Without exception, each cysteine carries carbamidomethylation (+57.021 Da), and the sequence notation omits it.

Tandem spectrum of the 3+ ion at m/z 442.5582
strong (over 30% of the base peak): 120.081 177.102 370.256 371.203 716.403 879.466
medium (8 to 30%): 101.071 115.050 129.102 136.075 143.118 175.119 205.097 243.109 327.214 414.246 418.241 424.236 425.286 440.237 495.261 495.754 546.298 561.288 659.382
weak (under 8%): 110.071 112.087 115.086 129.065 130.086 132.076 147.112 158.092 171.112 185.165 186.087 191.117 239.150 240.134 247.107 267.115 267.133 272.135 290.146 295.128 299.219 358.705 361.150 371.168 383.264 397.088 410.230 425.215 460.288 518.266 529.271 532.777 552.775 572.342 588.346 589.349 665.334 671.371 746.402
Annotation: 175.119 = y1; 290.146 = y2; 418.241 = y3; 546.298 = y4; 659.382 = y5; 716.403 = y6; 358.705 = y6²⁺; 879.466 = y7; 440.237 = y7²⁺; 532.777 = y9²⁺; 561.288 = y10²⁺; 205.097 = b2; 158.092 = y1-NH3; 272.135 = y2-H2O; 529.271 = y4-NH3; 495.261 = y8-H2O²⁺; 495.754 = y8-NH3²⁺; 552.775 = y10-NH3²⁺; 177.102 = a2; 115.050 = int GG; 143.118 = int GI-CO; 171.112 = int GI; 186.087 = int GQ; 243.109 = int GGQ; 101.071 = immonium Q; 112.087 = immonium R-NH3; 120.081 = immonium F; 136.075 = immonium Y
Matches:
1. GFGGQYGIQKDR, 99%
Modifications: none
Precursor error: +0.3 ppm
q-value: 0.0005

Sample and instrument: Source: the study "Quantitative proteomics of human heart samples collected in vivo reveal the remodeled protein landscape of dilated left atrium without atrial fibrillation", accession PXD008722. Species of origin: Homo sapiens. Proteolysis was carried out with trypsin. Fragmentation was carried out by HCD, with Q Exactive as the instrument.